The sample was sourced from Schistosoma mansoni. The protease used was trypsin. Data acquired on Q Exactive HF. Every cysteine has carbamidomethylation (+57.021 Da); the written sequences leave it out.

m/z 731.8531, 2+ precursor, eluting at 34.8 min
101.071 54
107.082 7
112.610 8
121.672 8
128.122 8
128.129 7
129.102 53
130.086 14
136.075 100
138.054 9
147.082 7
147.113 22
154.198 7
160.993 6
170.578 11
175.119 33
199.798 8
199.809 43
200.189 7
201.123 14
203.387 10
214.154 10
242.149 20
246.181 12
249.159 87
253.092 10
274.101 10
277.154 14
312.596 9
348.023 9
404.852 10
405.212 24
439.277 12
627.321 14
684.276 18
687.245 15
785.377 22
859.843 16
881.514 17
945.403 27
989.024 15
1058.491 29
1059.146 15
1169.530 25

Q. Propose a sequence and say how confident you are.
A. YLQLCGTHDEVK (confidence 0.99)

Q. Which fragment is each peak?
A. {"136.075": "immonium Y", "249.159": "a2", "101.071": "immonium Q", "129.102": "y1-H2O", "1058.491": "y9", "945.403": "y8", "1169.530": "y10-NH3", "405.212": "b3", "147.113": "y1", "785.377": "y7", "242.149": "internal LQ", "277.154": "b2", "130.086": "y1-NH3", "246.181": "y2", "214.154": "internal LQ-CO", "253.092": "internal HD"}